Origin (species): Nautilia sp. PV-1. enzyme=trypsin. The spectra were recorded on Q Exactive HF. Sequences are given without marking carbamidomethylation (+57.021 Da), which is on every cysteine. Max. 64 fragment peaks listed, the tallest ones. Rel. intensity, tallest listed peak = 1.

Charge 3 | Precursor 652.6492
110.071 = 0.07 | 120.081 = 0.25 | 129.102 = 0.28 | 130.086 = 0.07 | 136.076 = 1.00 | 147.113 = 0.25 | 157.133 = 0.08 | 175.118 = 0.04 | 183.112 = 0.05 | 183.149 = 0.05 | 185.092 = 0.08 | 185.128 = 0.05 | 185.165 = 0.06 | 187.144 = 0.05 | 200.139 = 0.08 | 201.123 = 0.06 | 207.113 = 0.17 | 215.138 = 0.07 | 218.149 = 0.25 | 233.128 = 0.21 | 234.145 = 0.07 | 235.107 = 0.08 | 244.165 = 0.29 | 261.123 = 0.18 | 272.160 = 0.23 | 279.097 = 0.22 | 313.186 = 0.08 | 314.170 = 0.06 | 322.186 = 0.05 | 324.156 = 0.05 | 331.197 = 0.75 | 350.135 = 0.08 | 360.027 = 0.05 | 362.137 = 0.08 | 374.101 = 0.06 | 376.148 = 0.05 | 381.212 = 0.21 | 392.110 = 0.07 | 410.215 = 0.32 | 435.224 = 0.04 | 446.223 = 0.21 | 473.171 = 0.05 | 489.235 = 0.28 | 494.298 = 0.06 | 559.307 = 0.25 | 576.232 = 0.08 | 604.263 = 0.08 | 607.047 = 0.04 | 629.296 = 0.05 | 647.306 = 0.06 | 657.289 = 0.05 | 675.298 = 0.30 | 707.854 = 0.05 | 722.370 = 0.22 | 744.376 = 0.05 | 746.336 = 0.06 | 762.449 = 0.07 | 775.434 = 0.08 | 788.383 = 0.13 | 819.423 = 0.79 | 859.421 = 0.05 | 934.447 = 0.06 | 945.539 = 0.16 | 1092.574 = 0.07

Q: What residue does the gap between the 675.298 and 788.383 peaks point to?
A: The spacing comes out at 113.085. That corresponds to leucine or isoleucine (L/I), residue mass 113.084.

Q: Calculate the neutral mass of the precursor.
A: The neutral mass is 1954.926 Da, from (m/z − 1.00728) × 3.

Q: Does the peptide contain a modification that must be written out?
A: Affirmative: oxidation on M4.

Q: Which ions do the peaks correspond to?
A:
147.113 y1 +K
234.145 y2 +S
331.197 y3 +P
446.223 y4 +D
559.307 y5 +I
722.370 y6 +Y
819.423 y7 +P
410.215 y7^2+
934.447 y8 +D
185.128 b2 +AL
314.170 b3 +E
576.232 b5 +M(ox)D
675.298 b6 +V
788.383 b7 +I
859.421 b8 +A
129.102 y1-H2O
130.086 y1-NH3
313.186 y3-H2O
657.289 b6-H2O
157.133 a2
647.306 a6
185.092 internal PS
207.113 internal AY-CO
233.128 internal PY-CO
235.107 internal AY
261.123 internal PY
279.097 internal YD
350.135 internal AYD
362.137 internal M(ox)DV
374.101 internal EM(ox)D-H2O
376.148 internal YDP
392.110 internal EM(ox)D
489.235 internal DPYI
136.076 imm(Y)

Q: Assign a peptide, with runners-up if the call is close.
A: ALEM(ox)DVIAYDPYIDPSK, firm, 99%

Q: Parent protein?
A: D-3-phosphoglycerate dehydrogenase (serA, B9L9K8, Nautilia profundicola), residues 162 to 178.